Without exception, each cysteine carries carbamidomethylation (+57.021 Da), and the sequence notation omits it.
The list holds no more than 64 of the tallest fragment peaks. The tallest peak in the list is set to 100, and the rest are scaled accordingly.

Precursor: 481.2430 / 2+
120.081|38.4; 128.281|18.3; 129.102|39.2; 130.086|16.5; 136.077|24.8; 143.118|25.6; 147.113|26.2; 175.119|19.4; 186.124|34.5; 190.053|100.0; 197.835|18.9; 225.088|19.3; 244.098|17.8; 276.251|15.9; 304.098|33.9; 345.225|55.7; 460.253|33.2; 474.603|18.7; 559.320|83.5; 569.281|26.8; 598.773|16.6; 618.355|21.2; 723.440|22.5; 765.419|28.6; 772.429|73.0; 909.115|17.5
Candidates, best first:
1. (+42.01)-M(+15.99)NVVDLGR (firm)
Mods: acetylation on the N-terminus and oxidation on M1
Calculated mass: 960.4699 Da
Error: +1.6 ppm
Bonds covered: 6 of 7
Organism: Mus musculus
Measured neutral mass: 960.471 Da
Identified fragments: y1 = 175.119 | y3 = 345.225 | y4 = 460.253 | y5 = 559.320 | y7 = 772.429 | b1 = 190.053 | b2 = 304.098

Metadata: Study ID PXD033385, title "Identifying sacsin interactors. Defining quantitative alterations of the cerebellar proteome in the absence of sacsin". The study covers Homo sapiens and Mus musculus. Mouse cerebellum lysed in 8 M urea, in-solution trypsin digestion, label-free nLC-ESI-MS/MS on Orbitrap Exploris 480; sacsin immunoprecipitation eluates from differentiated SH-SY5Y cells analysed on Q Exactive HF. Sample details: strain: C57BL/6; material: cerebellum; genotype: Sacs knockout; extract: whole tissue lysate (8 M urea); method: Orbitrap Exploris 480. enzyme=trypsin. The fragments were produced by HCD.